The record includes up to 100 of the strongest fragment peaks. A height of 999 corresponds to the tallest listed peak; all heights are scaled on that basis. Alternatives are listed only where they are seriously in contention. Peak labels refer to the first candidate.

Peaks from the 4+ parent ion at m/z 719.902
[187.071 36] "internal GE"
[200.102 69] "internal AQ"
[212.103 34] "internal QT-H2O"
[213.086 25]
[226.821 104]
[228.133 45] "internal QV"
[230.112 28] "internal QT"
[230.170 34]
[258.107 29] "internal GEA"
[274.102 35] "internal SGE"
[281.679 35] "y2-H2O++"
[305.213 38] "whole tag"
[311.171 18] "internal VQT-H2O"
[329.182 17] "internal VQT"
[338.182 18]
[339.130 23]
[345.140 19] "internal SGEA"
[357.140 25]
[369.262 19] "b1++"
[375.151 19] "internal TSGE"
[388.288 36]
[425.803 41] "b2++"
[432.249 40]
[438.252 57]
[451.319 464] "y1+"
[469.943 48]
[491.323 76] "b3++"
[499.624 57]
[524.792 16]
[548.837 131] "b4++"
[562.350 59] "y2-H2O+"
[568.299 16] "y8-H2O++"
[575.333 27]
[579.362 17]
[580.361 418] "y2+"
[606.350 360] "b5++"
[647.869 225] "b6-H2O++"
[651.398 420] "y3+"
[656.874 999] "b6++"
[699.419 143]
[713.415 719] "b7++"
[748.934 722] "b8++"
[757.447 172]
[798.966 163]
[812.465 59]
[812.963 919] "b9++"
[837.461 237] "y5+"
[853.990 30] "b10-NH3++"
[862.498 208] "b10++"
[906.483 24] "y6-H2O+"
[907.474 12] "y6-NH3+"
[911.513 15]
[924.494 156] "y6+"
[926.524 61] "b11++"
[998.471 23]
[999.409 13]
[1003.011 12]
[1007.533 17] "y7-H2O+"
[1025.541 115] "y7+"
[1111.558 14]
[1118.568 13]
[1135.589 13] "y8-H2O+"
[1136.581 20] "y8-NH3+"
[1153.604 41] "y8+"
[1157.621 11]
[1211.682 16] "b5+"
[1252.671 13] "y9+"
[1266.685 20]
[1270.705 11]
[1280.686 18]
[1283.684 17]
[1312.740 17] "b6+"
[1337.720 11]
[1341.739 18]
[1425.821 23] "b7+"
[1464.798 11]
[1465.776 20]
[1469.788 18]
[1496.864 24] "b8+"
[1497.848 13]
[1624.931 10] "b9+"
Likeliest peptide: [TMTpro]-K[TMTpro]LMDDTIAQVQTSGEAEK[TMTpro] (secure)
PTMs: a TMTpro tag on the N-terminus, a TMTpro tag on K1 and a TMTpro tag on K18
Elemental formula: C105[13C]21H213N25[15N]6O41S
Theoretical neutral mass: 2875.5783 Da
Explained intensity: 84%
Backbone bonds with an ion: 16 of 17
Observed mass: 2875.579 Da

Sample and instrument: The proteins were cleaved with trypsin. Mass spectrometer used: Orbitrap Fusion Lumos.